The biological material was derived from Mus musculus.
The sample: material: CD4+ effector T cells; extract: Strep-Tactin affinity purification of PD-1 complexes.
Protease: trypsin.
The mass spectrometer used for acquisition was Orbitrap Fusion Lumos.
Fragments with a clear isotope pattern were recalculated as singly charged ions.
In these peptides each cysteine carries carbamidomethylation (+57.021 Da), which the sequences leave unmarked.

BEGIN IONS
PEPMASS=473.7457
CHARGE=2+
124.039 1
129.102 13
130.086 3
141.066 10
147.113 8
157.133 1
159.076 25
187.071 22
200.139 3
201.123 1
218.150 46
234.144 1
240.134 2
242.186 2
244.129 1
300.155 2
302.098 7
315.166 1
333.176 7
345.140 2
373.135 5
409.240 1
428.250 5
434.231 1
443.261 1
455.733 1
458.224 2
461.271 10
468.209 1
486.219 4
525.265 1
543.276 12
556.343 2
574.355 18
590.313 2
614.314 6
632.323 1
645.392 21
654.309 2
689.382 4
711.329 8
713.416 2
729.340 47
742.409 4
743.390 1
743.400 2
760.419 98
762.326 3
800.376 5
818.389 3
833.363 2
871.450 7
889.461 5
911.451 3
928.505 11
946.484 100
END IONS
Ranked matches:
1) GEN[Deamidated]ALKDAK (0.99)
Formula: C39H67N11O16
Calculated mass: 945.4767 Da
Error: +0.1 ppm
Intensity explained: 88%
From protein: Keratin, type II cytoskeletal 1 (KRT1, P04264)
Matched peaks:
147.113,y1
218.150,y2
333.176,y3
461.271,y4
574.355,y5
645.392,y6
760.419,y7
889.461,y8
187.071,b2
302.098,b3
373.135,b4
486.219,b5
614.314,b6
729.340,b7
800.376,b8
129.102,y1-H2O
130.086,y1-NH3
200.139,y2-H2O
201.123,y2-NH3
315.166,y3-H2O
443.261,y4-H2O
556.343,y5-H2O
742.409,y7-H2O
743.390,y7-NH3
871.450,y8-H2O
468.209,b5-H2O
711.329,b7-H2O
159.076,a2
345.140,a4
458.224,a5
946.484,precursor
242.186,internal-LK
244.129,internal-KD
300.155,internal-N[Deamidated]AL
428.250,internal-N[Deamidated]ALK